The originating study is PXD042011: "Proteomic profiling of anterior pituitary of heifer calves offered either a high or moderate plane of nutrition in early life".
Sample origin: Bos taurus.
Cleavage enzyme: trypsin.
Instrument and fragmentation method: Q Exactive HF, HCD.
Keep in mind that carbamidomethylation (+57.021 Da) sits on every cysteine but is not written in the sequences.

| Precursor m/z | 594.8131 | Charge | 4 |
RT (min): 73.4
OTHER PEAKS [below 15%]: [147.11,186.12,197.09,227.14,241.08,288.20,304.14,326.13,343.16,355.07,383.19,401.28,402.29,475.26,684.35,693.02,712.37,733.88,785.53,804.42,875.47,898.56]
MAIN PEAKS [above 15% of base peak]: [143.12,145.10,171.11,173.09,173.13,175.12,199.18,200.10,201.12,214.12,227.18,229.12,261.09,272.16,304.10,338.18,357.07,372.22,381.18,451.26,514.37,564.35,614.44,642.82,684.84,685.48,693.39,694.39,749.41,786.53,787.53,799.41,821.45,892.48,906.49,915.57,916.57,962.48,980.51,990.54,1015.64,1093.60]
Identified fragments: 175.12 (y1+ +R) | 338.18 (y2+ +Y) | 451.26 (y3+ +L) | 564.35 (y4+ +L) | 693.39 (y5+ +E) | 821.45 (y6+ +Q) | 892.48 (y7+ +A) | 475.26 (b8++) | 642.82 (b11++ +YGD) | 804.42 (y6-NH3+) | 875.47 (y7-NH3+) | 684.35 (b12-H2O++) | 684.84 (b12-NH3++) | 733.88 (b13-H2O++)
Ranking:
- RINLLSHDYGDTVAQELLYR - 0.90
Modifications: none
Theoretical neutral mass: 2375.2234 Da
Matched intensity: 21%
Cleavages seen: 9 of 19
From protein: Mesoderm-specific transcript homolog protein (MEST, Q2HJM9)
Protein's organism: Bos taurus
Precursor neutral mass: 2375.223 Da
Stretches of unproven order: R1-D8, Y9-D11, T12-V13
Further peaks fit a co-eluting peptide: TAVETAVLLLR (2+, m/z 593.36): 173.09 (b2+) | 272.16 (b3+) | 288.20 (y2+) | 401.28 (y3+) | 514.37 (y4+) | 785.53 (y7+)